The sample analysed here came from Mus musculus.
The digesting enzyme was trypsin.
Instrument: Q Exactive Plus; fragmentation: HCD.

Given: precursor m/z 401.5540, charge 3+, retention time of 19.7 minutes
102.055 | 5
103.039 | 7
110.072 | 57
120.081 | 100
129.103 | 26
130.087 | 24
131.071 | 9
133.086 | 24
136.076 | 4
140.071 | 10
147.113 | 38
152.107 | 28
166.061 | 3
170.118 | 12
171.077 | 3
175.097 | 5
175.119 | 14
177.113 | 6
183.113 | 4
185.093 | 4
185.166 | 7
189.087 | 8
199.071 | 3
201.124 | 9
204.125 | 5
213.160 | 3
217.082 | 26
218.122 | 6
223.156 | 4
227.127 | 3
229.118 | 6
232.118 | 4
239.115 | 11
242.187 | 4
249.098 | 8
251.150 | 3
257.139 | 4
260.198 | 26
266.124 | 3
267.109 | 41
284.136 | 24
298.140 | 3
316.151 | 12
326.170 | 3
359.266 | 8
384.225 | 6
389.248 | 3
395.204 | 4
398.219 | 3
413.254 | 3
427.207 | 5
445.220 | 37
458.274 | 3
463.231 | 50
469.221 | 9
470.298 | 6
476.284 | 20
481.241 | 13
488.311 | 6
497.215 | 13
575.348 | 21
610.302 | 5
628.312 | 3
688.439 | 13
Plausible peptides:
1. HEK(+86.04)FSEVLK (prob. 0.90)
PTMs: hydroxyisobutyrylation on K3
Elemental formula: C55H87N13O17
Mass error: +4.9 ppm
Explained intensity: 63%
Cleavages seen: 7 of 8
Species: Mus musculus
What each peak is: E immonium (102.055), H immonium (110.072), F immonium (120.081), y1-H2O+ (129.103), y1-NH3+ (130.087), y1+ (147.113), internal VL-CO (185.166), internal SE-CO (189.087), internal SE-H2O (199.071), internal EV-CO (201.124), internal VL (213.160), internal SE (217.082), internal EV (229.118), b3-H2O++ (232.118), a2+ (239.115), y2-H2O+ (242.187), b2-H2O+ (249.098), y2+ (260.198), b2+ (267.109), internal SEV-H2O (298.140), internal SEV (316.151), y3+ (359.266), b3-H2O+ (463.231), y4-H2O+ (470.298), b3+ (481.241), y4+ (488.311), y5+ (575.348), b4-H2O+ (610.302), b4+ (628.312)